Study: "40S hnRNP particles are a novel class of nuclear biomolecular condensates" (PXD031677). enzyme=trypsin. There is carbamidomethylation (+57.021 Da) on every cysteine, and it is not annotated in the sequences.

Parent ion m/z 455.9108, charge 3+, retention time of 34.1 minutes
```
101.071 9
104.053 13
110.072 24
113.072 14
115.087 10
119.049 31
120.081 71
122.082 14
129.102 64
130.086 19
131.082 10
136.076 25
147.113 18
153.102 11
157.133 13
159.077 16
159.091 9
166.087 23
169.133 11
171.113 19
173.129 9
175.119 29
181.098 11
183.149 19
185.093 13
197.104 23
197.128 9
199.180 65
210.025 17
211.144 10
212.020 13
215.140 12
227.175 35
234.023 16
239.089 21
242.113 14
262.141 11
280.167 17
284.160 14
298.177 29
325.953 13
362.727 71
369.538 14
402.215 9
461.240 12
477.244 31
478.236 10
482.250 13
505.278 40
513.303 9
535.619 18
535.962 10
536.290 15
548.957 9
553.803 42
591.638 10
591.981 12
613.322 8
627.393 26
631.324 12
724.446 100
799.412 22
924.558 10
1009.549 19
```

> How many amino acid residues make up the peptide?
Residue count: 12.

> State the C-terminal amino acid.
K, that is, lysine.

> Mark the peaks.
147.11 [y1]; 262.14 [y2]; 799.41 [y6]; 1009.55 [y8]; 505.28 [y8++]; 553.80 [y9++]; 369.54 [y9+++]; 159.08 [b2]; 129.10 [y1-H2O]; 130.09 [y1-NH3]; 242.11 [b3-H2O]; 131.08 [a2]; 110.07 [H immonium]; 159.09 [W immonium]

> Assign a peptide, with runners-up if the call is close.
GTTPPIWHLTDK 99%